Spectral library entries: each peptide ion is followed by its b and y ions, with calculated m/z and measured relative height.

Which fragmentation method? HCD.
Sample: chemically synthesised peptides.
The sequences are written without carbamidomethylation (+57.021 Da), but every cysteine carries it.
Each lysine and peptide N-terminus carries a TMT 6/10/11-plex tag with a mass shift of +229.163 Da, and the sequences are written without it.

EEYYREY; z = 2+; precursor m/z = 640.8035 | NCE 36
182.081 200 y1
311.124 30 y2
359.213 290 b1
467.225 110 y3
485.745 539 b5(2+)
488.255 639 b2
550.267 170 b6(2+)
630.288 170 y4
651.319 999 b3
793.352 270 y5
814.382 410 b4
922.394 270 y6

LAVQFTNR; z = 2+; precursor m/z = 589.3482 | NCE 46
175.119 559 y1
289.162 110 y2
343.254 529 b1
390.210 70 y3
414.291 999 b2
513.360 719 b3
537.278 70 y4
641.418 519 b4
665.337 50 y5
764.405 60 y6
788.487 50 b5
835.442 140 y7
889.534 10 b6

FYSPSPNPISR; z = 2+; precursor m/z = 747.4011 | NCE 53
175.119 589 y1
262.151 190 y2
375.235 20 y3
377.239 999 b1
472.288 170 y4
540.302 450 b2
627.334 450 b3
683.383 50 y6
724.387 10 b4
770.416 10 y7
811.419 100 b5

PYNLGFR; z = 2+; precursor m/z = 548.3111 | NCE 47
175.119 999 y1
322.187 100 y2
327.223 40 b1
379.209 180 y3
490.286 460 b2
492.293 140 y4
604.329 929 b3
606.336 100 y5
717.413 130 b4
769.399 90 y6
774.435 210 b5